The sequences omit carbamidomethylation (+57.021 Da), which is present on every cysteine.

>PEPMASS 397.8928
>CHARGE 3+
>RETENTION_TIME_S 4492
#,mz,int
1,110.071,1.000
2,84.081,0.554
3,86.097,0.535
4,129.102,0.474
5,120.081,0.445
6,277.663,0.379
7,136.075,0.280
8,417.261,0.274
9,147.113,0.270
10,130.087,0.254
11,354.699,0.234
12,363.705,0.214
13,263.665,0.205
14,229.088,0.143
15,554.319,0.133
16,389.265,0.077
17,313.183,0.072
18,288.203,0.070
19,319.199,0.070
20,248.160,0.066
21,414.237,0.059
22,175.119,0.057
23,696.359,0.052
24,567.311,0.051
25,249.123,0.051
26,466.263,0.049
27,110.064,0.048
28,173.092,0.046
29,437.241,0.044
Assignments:
y_1 +K	147.113
y_2 +T	248.160
y_3 +A	319.199
y_4 +F	466.263
y_5 +T	567.311
b_3 +RLF	417.261
b_4 +H	554.319
b_4++	277.663
b_5++ +A	313.183
b_6++ +T	363.705
b_7++ +F	437.241
y_1-H2O	129.102
y_1-NH3	130.087
b_6-H2O++	354.699
a_3	389.265
internal-AT	173.092
internal-TF	249.123
immonium K-NH3	84.081
immonium L/I	86.097
immonium H	110.071
immonium F	120.081
Candidate: RLFHATFATK
Estimated confidence: 0.99
Formula: C56H86N16O13
Precursor error: +0.5 ppm
Cleavages seen: 7 of 9
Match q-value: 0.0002
From protein: Probable enoyl-CoA hydratase, mitochondrial (ech-6, P34559)
Organism: Caenorhabditis elegans

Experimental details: Sample: Caenorhabditis elegans. Young adult worms sonicated in PTS buffer; biotinylated proteins enriched on streptavidin agarose; reduced, alkylated, trypsin digested, detergent removed, C18 desalted. The sample was digested using trypsin. Instrument: Q Exactive HF, HCD.